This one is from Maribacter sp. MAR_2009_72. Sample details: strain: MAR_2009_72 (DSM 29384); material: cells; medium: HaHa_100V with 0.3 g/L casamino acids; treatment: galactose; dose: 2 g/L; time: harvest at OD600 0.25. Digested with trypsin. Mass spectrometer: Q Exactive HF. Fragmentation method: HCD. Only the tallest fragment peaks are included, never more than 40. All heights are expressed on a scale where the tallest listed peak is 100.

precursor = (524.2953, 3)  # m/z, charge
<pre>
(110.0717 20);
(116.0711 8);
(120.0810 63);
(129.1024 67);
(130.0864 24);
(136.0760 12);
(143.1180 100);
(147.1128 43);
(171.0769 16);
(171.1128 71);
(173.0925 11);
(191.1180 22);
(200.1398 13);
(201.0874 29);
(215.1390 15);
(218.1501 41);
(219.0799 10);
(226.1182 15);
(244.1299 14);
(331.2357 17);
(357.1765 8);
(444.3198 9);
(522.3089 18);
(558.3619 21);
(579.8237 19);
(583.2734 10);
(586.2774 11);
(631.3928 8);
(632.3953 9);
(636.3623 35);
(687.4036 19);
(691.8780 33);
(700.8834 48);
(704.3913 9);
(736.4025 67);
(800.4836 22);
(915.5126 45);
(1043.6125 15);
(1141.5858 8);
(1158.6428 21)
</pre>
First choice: VAELDKDLENLLAK (prob. 99%)
Mods: none | Chemical formula: C69H119N17O24 | Calculated monoisotopic mass: 1569.8614 Da | Precursor error: +1.7 ppm | Matched intensity: 78% | Bond coverage: 13 of 13 | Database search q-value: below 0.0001
Peaks accounted for: {"y1-H2O": 129.10, "y1-NH3": 130.09, "a2": 143.12, "y1": 147.11, "b2": 171.11, "AE-CO internal": 173.09, "y2-H2O": 200.14, "AE internal": 201.09, "y2": 218.15, "DK internal": 244.13, "y3": 331.24, "LEN internal": 357.18, "y4": 444.32, "y9++": 522.31, "y5": 558.36, "y10++": 579.82, "y11++": 636.36, "y6": 687.40, "y12-H2O++": 691.88, "y12++": 700.88, "y13++": 736.40, "y7": 800.48, "y8": 915.51, "y9": 1043.61, "y10": 1158.64}